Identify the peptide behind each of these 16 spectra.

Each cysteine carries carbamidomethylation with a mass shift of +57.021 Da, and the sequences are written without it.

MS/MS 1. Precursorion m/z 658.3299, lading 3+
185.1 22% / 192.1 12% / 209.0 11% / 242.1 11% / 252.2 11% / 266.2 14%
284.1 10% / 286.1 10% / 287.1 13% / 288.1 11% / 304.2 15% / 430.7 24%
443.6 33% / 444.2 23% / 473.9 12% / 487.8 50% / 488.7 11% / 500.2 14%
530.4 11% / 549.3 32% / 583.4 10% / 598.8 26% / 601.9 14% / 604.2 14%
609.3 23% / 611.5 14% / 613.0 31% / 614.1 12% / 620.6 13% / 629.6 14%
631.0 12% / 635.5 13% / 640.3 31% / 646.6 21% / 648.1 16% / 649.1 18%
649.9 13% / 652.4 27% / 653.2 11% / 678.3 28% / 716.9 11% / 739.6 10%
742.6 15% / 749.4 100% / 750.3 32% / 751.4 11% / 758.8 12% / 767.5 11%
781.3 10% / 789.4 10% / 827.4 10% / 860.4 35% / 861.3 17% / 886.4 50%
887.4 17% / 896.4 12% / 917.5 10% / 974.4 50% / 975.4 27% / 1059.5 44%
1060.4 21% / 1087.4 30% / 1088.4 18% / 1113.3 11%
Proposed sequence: HR[+10.0083]WPTGDNIHAEHQVR[+10.0083]
How sure: confident
Peaks accounted for: [(185.1, "y1"), (266.2, "y2-H2O"), (284.1, "y2"), (287.1, "b2-NH3"), (304.2, "b2"), (430.7, "b7^2"), (443.6, "y7^2"), (487.8, "b8^2"), (500.2, "y8^2"), (549.3, "y4"), (613.0, "b10^2"), (652.4, "precursor-H2O^3"), (678.3, "y5"), (742.6, "y13^2"), (749.4, "y6"), (750.3, "y6 iso1"), (781.3, "b13^2"), (860.4, "b7"), (861.3, "b7 iso1"), (886.4, "y7"), (887.4, "y7 iso1"), (974.4, "b8"), (975.4, "b8 iso1"), (1087.4, "b9"), (1088.4, "b9 iso1")]

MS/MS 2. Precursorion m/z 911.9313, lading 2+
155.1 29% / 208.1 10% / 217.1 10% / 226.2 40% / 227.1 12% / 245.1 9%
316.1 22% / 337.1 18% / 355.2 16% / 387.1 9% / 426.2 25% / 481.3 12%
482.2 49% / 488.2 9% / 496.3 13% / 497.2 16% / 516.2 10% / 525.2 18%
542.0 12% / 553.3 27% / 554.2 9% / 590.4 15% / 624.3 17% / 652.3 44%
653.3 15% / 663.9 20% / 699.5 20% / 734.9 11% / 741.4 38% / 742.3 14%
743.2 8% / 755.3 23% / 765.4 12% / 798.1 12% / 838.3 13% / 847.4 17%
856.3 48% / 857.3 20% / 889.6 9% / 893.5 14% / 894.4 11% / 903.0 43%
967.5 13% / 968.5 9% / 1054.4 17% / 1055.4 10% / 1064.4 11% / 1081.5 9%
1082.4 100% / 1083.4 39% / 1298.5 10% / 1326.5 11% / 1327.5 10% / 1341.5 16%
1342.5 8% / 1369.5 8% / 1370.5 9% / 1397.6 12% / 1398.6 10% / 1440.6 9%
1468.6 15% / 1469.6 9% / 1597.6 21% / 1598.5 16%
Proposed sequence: R[+10.0083]EADGSETPEPFAAEAK[+8.0142]
How sure: confident
Peaks accounted for: [(155.1, "y1"), (208.1, "y2-H2O"), (226.2, "y2"), (337.1, "y3-H2O"), (355.2, "y3"), (426.2, "y4"), (482.2, "b4"), (497.2, "y5"), (590.4, "b11^2 or y11-H2O^2"), (663.9, "b12^2"), (699.5, "b13^2"), (734.9, "b14^2"), (741.4, "y7"), (742.3, "y7 iso1"), (755.3, "b7"), (838.3, "b8-H2O"), (856.3, "b8"), (857.3, "b8 iso1"), (903.0, "precursor-H2O^2"), (967.5, "y9"), (968.5, "y9 iso1"), (1054.4, "a10"), (1064.4, "b10-H2O"), (1082.4, "b10"), (1083.4, "b10 iso1"), (1298.5, "a12"), (1326.5, "b12"), (1327.5, "b12 iso1"), (1341.5, "y13"), (1342.5, "y13 iso1"), (1397.6, "b13"), (1398.6, "b13 iso1"), (1468.6, "b14"), (1469.6, "b14 iso1"), (1597.6, "b15"), (1598.5, "b15 iso1")]

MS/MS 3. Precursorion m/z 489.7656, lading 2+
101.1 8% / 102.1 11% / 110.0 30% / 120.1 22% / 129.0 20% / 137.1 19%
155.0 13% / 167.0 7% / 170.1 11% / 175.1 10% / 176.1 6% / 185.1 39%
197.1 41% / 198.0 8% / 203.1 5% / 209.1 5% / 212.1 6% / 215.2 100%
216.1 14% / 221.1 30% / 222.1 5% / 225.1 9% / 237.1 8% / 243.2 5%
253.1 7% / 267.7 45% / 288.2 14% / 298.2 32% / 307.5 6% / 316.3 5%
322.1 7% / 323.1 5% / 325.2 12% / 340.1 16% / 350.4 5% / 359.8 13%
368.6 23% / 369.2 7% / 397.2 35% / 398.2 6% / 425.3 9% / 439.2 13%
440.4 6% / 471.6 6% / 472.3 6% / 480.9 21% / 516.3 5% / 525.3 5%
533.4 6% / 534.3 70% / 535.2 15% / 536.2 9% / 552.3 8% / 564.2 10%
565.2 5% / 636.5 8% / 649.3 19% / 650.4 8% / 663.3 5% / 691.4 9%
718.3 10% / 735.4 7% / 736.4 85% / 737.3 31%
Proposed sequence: EISDHVLR[+10.0083]
How sure: confident
Peaks accounted for: [(102.1, "a1"), (110.0, "imm(H)"), (167.0, "y1-H2O"), (185.1, "y1"), (215.2, "a2"), (225.1, "b2-H2O"), (243.2, "b2"), (267.7, "y4^2"), (298.2, "y2"), (325.2, "y5^2"), (397.2, "y3"), (398.2, "y3 iso1"), (425.3, "y7^2"), (480.9, "precursor-H2O^2"), (516.3, "y4-H2O"), (534.3, "y4"), (535.2, "y4 iso1"), (564.2, "b5-H2O"), (649.3, "y5"), (650.4, "y5 iso1"), (663.3, "b6-H2O"), (718.3, "y6-H2O"), (736.4, "y6"), (737.3, "y6 iso1")]

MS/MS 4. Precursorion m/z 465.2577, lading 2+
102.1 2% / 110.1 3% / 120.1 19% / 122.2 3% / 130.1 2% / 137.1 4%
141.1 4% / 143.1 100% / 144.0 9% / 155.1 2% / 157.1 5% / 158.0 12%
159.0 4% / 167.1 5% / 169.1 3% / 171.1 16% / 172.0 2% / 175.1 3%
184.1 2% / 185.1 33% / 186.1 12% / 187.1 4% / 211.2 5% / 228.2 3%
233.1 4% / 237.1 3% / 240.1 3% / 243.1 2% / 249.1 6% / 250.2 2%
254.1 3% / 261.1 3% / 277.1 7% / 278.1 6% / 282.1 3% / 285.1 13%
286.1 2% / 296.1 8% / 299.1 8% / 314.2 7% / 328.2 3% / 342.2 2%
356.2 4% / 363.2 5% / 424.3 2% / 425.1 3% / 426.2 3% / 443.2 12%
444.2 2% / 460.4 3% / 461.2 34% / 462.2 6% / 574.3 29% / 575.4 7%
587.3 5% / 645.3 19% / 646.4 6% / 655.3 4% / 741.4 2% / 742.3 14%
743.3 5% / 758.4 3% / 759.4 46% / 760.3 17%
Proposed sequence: GINAIFER[+10.0083]
How sure: confident
Peaks accounted for: [(120.1, "imm(F)"), (143.1, "a2"), (167.1, "y1-H2O"), (171.1, "b2"), (185.1, "y1"), (285.1, "b3"), (296.1, "y2-H2O"), (314.2, "y2"), (356.2, "b4"), (443.2, "y3-H2O"), (461.2, "y3"), (462.2, "y3 iso1"), (574.3, "y4"), (575.4, "y4 iso1"), (645.3, "y5"), (646.4, "y5 iso1"), (741.4, "y6-H2O"), (742.3, "y6-NH3"), (743.3, "y6-NH3 iso1"), (759.4, "y6"), (760.3, "y6 iso1")]

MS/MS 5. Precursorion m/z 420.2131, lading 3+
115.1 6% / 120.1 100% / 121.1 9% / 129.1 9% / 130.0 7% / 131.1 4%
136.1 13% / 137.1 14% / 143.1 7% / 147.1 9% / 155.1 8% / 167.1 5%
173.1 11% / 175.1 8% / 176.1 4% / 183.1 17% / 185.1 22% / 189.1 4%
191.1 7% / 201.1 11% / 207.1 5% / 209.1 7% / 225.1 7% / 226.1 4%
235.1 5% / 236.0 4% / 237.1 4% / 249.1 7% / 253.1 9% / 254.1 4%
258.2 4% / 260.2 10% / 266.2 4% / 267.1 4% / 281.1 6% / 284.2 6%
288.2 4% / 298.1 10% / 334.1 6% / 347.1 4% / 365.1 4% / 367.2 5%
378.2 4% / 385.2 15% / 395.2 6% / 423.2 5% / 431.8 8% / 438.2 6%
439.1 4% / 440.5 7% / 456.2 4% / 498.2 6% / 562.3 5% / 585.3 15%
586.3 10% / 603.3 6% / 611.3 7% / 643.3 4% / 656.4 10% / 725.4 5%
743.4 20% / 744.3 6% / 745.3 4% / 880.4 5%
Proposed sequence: FACHSASLTVR[+10.0083]
How sure: confident
Peaks accounted for: [(120.1, "imm(F)"), (167.1, "y1-H2O"), (185.1, "y1"), (191.1, "a2"), (201.1, "b2-H2O"), (266.2, "y2-H2O"), (284.2, "y2"), (367.2, "y3-H2O"), (385.2, "y3"), (585.3, "y5"), (603.3, "b5"), (656.4, "y6"), (725.4, "y7-H2O"), (743.4, "y7"), (744.3, "y7 iso1"), (880.4, "y8")]

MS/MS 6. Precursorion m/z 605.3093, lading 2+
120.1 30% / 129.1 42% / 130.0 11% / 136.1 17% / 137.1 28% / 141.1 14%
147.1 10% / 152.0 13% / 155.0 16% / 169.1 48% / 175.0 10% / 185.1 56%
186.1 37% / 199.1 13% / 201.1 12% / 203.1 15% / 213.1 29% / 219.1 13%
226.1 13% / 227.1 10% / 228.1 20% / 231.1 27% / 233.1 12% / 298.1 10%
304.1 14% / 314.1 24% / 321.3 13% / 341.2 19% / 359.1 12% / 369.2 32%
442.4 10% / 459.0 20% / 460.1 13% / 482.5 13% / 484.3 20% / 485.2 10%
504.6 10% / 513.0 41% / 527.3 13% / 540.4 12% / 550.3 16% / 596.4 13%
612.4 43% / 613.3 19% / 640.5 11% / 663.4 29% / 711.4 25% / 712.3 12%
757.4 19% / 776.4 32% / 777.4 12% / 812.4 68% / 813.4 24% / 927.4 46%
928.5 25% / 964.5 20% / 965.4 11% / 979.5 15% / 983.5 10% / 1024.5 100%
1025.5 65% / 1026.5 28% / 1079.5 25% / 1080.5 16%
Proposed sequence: GQPDTVQDALR[+10.0083]
How sure: confident
Peaks accounted for: [(169.1, "b2-NH3"), (185.1, "y1"), (298.1, "y2"), (369.2, "y3"), (484.3, "y4"), (513.0, "y9^2"), (596.4, "precursor-H2O^2"), (612.4, "y5"), (613.3, "y5 iso1"), (711.4, "y6"), (712.3, "y6 iso1"), (812.4, "y7"), (813.4, "y7 iso1"), (927.4, "y8"), (928.5, "y8 iso1"), (1024.5, "y9")]

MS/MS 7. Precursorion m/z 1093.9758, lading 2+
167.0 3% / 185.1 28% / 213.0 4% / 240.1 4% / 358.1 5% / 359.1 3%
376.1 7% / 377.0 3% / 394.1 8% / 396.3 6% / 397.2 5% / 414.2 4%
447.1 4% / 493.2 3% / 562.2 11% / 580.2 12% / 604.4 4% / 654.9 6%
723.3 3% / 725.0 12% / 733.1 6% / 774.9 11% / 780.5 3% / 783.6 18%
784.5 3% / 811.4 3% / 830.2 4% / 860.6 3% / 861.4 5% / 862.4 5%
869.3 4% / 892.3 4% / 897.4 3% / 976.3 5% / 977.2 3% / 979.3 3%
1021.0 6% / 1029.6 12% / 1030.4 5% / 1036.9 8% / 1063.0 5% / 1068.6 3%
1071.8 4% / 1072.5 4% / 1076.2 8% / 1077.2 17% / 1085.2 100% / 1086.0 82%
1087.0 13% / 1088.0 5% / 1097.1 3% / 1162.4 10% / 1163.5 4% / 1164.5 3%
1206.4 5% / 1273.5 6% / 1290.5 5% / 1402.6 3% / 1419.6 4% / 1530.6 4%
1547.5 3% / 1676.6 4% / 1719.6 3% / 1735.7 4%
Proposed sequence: ETYVEQEQGENANDR[+10.0083]NDR[+10.0083]
How sure: confident
Peaks accounted for: [(167.0, "y1-H2O"), (185.1, "y1"), (213.0, "b2-H2O"), (376.1, "b3-H2O"), (394.1, "b3"), (396.3, "y3-H2O"), (414.2, "y3"), (493.2, "b4"), (562.2, "y4-H2O or y9^2"), (580.2, "y4"), (604.4, "b5-H2O"), (654.9, "y11^2"), (783.6, "y13^2"), (861.4, "b7-H2O"), (897.4, "y15^2"), (976.3, "y8-H2O"), (977.2, "y8-H2O iso1"), (1029.6, "y17^2"), (1085.2, "precursor-H2O^2"), (1162.4, "y10-H2O"), (1419.6, "y12-H2O"), (1547.5, "y13-H2O"), (1676.6, "y14-H2O")]

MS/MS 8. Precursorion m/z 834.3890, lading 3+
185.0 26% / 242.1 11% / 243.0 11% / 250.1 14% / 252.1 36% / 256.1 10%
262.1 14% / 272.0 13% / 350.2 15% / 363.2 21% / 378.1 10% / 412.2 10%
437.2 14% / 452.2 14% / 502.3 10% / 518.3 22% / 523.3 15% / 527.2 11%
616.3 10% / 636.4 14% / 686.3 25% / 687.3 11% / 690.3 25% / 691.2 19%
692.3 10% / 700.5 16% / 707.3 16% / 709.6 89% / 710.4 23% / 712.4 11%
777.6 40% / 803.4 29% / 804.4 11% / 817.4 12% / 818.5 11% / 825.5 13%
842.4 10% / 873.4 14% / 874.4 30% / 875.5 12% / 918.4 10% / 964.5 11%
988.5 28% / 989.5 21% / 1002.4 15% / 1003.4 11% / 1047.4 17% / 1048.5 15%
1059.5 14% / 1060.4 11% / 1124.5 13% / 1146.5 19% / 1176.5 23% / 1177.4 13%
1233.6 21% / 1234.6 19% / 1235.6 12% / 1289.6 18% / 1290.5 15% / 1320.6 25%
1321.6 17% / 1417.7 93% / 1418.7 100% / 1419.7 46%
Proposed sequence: K[+8.0142]AAAPAPEEEMDECEQALAAEPK[+8.0142]
How sure: confident
Peaks accounted for: [(252.1, "y2"), (262.1, "b3-NH3 or y5^2"), (350.2, "b4"), (363.2, "y3-H2O"), (437.2, "b9^2"), (452.2, "y4"), (518.3, "b6"), (523.3, "y5"), (636.4, "y6"), (690.3, "y7-NH3"), (707.3, "y7"), (873.4, "b9"), (964.5, "y9"), (1002.4, "b10"), (1003.4, "b10 iso1"), (1124.5, "y10")]

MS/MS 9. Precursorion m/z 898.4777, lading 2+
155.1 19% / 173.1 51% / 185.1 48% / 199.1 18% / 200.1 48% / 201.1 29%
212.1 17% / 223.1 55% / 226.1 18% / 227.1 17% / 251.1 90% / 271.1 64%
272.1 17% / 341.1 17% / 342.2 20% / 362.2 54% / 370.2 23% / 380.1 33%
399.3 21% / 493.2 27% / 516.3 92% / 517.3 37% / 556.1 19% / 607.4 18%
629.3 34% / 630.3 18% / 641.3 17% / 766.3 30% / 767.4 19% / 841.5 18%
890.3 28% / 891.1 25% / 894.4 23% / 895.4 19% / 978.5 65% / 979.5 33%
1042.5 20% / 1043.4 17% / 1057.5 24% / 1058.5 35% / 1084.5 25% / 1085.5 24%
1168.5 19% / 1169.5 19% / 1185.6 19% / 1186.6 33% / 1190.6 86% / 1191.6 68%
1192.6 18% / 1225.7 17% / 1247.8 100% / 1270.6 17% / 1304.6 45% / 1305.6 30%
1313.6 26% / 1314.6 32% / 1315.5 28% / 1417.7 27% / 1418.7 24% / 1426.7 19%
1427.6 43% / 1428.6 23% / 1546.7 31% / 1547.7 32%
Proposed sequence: AQAVLQQYQHLPSFR[+10.0083]
How sure: confident
Peaks accounted for: [(185.1, "y1"), (200.1, "b2"), (271.1, "b3"), (342.2, "a4"), (370.2, "b4"), (516.3, "y4"), (517.3, "y4 iso1"), (629.3, "y5"), (630.3, "y5 iso1"), (766.3, "y6"), (767.4, "y6 iso1"), (894.4, "y7"), (1057.5, "y8"), (1168.5, "y9-NH3"), (1185.6, "y9"), (1313.6, "y10"), (1426.7, "y11")]

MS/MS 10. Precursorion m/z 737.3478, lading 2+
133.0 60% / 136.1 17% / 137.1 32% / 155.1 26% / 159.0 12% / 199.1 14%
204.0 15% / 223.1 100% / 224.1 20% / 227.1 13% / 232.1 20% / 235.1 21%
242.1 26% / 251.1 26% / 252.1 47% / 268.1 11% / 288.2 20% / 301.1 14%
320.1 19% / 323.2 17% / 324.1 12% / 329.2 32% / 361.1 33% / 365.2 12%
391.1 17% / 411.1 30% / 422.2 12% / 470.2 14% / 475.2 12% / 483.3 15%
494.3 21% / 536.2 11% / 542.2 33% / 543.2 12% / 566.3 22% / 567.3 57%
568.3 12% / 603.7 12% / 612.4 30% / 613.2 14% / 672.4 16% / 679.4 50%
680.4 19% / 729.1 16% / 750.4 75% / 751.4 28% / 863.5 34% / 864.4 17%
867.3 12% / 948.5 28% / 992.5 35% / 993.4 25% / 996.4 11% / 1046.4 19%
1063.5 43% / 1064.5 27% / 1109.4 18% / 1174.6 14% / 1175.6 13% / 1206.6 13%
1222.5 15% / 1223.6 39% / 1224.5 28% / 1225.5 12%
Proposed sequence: SYCAEIAHNVSSK[+8.0142]
How sure: confident
Peaks accounted for: [(136.1, "imm(Y)"), (137.1, "y1-H2O"), (155.1, "y1"), (223.1, "a2"), (242.1, "y2"), (251.1, "b2"), (329.2, "y3"), (411.1, "b3"), (542.2, "y5"), (543.2, "y5 iso1"), (612.4, "y11^2"), (679.4, "y6"), (680.4, "y6 iso1"), (750.4, "y7"), (751.4, "y7 iso1"), (863.5, "y8"), (864.4, "y8 iso1"), (992.5, "y9"), (993.4, "y9 iso1"), (1046.4, "b9"), (1063.5, "y10"), (1064.5, "y10 iso1"), (1206.6, "y11-NH3"), (1223.6, "y11"), (1224.5, "y11 iso1")]

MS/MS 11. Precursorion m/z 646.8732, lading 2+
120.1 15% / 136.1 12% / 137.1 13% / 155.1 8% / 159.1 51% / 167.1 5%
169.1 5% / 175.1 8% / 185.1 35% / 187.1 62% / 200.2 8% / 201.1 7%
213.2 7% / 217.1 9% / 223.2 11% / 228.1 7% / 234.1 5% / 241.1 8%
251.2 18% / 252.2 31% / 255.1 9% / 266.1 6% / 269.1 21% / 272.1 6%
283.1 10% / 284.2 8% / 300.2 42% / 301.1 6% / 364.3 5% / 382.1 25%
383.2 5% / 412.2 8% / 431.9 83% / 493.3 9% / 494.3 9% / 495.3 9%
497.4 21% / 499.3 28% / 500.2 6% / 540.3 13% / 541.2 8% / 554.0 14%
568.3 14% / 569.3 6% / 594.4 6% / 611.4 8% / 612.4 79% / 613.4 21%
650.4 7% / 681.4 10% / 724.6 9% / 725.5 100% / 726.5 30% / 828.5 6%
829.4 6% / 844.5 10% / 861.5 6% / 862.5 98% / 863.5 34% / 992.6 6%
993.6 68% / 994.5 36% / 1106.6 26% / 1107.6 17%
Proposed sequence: SVIMHLLSQVR[+10.0083]
How sure: confident
Peaks accounted for: [(159.1, "a2"), (167.1, "y1-H2O"), (169.1, "b2-H2O"), (185.1, "y1"), (187.1, "b2"), (266.1, "y2-H2O"), (272.1, "a3"), (284.2, "y2"), (300.2, "b3"), (412.2, "y3"), (431.9, "y7^2"), (497.4, "y8^2"), (499.3, "y4"), (500.2, "y4 iso1"), (540.3, "a5"), (554.0, "y9^2"), (568.3, "b5"), (569.3, "b5 iso1"), (594.4, "y5-H2O"), (612.4, "y5"), (613.4, "y5 iso1"), (681.4, "b6"), (725.5, "y6"), (726.5, "y6 iso1"), (844.5, "y7-H2O"), (862.5, "y7"), (863.5, "y7 iso1"), (992.6, "b9-NH3"), (993.6, "y8"), (994.5, "y8 iso1"), (1106.6, "y9"), (1107.6, "y9 iso1")]

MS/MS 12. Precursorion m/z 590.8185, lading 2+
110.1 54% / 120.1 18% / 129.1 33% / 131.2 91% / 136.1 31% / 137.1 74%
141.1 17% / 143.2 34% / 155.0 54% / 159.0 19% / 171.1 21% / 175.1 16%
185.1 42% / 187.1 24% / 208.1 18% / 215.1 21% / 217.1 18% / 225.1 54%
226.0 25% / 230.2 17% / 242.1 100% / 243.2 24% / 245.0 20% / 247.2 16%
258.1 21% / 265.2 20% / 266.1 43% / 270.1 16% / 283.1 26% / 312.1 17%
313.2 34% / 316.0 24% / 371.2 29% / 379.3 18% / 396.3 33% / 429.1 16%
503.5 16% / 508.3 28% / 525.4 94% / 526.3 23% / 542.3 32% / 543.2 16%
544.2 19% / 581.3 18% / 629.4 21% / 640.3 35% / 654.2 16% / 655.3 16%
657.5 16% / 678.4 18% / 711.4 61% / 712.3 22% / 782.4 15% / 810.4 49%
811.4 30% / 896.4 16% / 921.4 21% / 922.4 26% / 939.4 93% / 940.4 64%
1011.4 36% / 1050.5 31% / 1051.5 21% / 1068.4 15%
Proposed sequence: IQEVADELQK[+8.0142]
How sure: confident
Peaks accounted for: [(137.1, "y1-H2O"), (155.0, "y1"), (225.1, "b2-NH3"), (242.1, "b2"), (265.2, "y2-H2O"), (283.1, "y2"), (371.2, "b3"), (379.3, "y3-NH3"), (396.3, "y3"), (525.4, "y4"), (526.3, "y4 iso1"), (640.3, "y5"), (711.4, "y6"), (712.3, "y6 iso1"), (810.4, "y7"), (811.4, "y7 iso1"), (921.4, "y8-H2O"), (939.4, "y8"), (940.4, "y8 iso1")]

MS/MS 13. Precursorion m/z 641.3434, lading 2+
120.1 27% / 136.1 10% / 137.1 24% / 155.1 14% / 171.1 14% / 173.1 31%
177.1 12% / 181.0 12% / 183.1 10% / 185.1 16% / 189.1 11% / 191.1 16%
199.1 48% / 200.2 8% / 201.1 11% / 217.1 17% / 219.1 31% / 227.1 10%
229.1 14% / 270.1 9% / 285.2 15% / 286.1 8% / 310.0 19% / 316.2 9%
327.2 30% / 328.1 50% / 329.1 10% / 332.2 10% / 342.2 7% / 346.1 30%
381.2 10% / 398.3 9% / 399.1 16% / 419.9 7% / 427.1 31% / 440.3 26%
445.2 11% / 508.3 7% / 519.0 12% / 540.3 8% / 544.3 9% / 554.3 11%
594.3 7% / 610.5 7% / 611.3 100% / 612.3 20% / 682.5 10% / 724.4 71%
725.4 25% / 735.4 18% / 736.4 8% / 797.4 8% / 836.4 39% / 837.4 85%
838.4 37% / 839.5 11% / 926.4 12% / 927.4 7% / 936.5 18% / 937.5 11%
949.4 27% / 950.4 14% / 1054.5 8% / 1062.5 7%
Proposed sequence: ESEVLIGNLGDK[+8.0142]
How sure: confident
Peaks accounted for: [(137.1, "y1-H2O"), (155.1, "y1"), (189.1, "a2"), (199.1, "b2-H2O"), (217.1, "b2"), (270.1, "y2"), (327.2, "y3"), (328.1, "b3-H2O"), (346.1, "b3"), (427.1, "b4-H2O"), (440.3, "y4"), (445.2, "b4"), (540.3, "b5-H2O"), (554.3, "y5"), (594.3, "y6-NH3"), (611.3, "y6"), (612.3, "y6 iso1"), (724.4, "y7"), (725.4, "y7 iso1"), (837.4, "y8"), (838.4, "y8 iso1"), (936.5, "y9")]

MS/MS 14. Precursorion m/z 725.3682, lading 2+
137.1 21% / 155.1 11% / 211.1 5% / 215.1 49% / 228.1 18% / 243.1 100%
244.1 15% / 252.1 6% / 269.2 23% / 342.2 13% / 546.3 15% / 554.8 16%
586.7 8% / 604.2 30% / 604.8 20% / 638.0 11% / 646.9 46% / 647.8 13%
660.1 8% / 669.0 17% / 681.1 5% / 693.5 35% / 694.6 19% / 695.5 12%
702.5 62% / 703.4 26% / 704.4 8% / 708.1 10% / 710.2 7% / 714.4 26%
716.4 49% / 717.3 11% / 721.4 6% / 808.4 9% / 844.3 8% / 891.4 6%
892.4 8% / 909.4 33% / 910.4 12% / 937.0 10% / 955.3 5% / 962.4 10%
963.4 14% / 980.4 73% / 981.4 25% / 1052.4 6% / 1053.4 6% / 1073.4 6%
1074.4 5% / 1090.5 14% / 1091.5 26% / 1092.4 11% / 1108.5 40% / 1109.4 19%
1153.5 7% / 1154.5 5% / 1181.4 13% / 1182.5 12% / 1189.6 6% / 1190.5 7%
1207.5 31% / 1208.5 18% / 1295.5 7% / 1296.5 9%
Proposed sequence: LEVQATDR[+10.0083]EENK[+8.0142]
How sure: confident
Peaks accounted for: [(137.1, "y1-H2O"), (155.1, "y1"), (215.1, "a2"), (243.1, "b2"), (252.1, "y2-NH3"), (269.2, "y2"), (342.2, "b3"), (554.8, "y9^2"), (604.2, "y10^2"), (669.0, "y11^2"), (693.5, "y5"), (694.6, "y5 iso1"), (716.4, "precursor-H2O^2"), (808.4, "y6"), (891.4, "y7-H2O"), (892.4, "y7-NH3"), (909.4, "y7"), (910.4, "y7 iso1"), (962.4, "y8-H2O"), (963.4, "y8-NH3"), (980.4, "y8"), (981.4, "y8 iso1"), (1052.4, "b9"), (1090.5, "y9-H2O"), (1091.5, "y9-NH3"), (1092.4, "y9-NH3 iso1"), (1108.5, "y9"), (1109.4, "y9 iso1"), (1153.5, "a10"), (1181.4, "b10"), (1189.6, "y10-H2O"), (1190.5, "y10-NH3"), (1207.5, "y10"), (1208.5, "y10 iso1"), (1295.5, "b11")]

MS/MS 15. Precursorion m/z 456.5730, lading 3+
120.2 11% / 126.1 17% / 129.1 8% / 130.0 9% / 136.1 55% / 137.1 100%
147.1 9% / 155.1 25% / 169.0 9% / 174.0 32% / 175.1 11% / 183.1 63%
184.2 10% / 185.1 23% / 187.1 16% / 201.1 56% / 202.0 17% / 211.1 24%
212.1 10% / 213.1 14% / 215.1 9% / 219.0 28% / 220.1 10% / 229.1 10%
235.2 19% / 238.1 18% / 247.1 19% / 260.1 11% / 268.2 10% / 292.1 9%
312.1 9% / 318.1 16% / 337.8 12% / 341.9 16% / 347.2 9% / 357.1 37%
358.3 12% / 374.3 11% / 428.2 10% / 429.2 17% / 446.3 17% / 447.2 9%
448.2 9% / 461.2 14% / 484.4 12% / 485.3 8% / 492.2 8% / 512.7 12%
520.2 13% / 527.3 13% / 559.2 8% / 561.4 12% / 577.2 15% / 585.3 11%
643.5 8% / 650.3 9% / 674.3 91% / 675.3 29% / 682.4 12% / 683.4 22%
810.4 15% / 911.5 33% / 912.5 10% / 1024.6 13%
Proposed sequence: MDPLTK[+8.0142]PMQYK[+8.0142]
How sure: confident
Peaks accounted for: [(136.1, "imm(Y)"), (137.1, "y1-H2O"), (155.1, "y1"), (219.0, "a2"), (229.1, "b2-H2O or b4^2"), (247.1, "b2"), (318.1, "y2"), (337.8, "y5^2"), (428.2, "y3-H2O"), (429.2, "y3-NH3 or a4"), (446.3, "y3"), (512.7, "y8^2"), (559.2, "y4-H2O"), (561.4, "y9^2"), (577.2, "y4"), (674.3, "y5"), (675.3, "y5 iso1"), (810.4, "y6"), (911.5, "y7"), (912.5, "y7 iso1"), (1024.6, "y8")]

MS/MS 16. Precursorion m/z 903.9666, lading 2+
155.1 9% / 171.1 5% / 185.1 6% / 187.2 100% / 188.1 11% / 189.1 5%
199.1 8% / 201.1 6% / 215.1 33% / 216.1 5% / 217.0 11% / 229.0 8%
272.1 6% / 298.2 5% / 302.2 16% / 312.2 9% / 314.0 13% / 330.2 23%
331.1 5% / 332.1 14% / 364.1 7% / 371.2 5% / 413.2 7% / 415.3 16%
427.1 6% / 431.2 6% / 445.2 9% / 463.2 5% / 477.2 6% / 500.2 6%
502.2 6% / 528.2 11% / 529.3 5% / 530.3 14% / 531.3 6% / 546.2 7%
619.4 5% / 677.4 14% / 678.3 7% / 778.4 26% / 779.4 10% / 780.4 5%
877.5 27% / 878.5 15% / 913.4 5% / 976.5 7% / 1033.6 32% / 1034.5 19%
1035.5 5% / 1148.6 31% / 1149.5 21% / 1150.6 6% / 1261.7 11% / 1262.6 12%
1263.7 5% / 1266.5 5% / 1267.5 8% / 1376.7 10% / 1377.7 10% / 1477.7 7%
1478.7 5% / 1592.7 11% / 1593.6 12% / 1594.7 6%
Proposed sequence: TLDTDLDGVVTFDLFK[+8.0142]
How sure: confident
Peaks accounted for: [(155.1, "y1"), (187.2, "a2"), (215.1, "b2"), (302.2, "y2 or a3"), (312.2, "b3-H2O"), (330.2, "b3"), (413.2, "b4-H2O"), (415.3, "y3"), (431.2, "b4"), (528.2, "b5-H2O"), (529.3, "b5-H2O iso1"), (530.3, "y4"), (531.3, "y4 iso1"), (546.2, "b5"), (677.4, "y5"), (678.3, "y5 iso1"), (778.4, "y6"), (779.4, "y6 iso1"), (877.5, "y7"), (878.5, "y7 iso1"), (913.4, "b9-NH3"), (976.5, "y8"), (1033.6, "y9"), (1034.5, "y9 iso1"), (1148.6, "y10"), (1149.5, "y10 iso1"), (1261.7, "y11"), (1376.7, "y12"), (1377.7, "y12 iso1"), (1592.7, "y14"), (1593.6, "y14 iso1")]

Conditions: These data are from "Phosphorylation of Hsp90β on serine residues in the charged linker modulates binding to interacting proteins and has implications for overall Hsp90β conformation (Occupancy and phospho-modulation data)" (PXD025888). Sample species: Homo sapiens. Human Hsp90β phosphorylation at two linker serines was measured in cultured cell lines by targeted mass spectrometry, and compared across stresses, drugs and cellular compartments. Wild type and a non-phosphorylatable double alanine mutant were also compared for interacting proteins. For these measurements the instrument was Orbitrap Fusion. Low-resolution MS/MS; allow 0.5 m/z on fragment masses.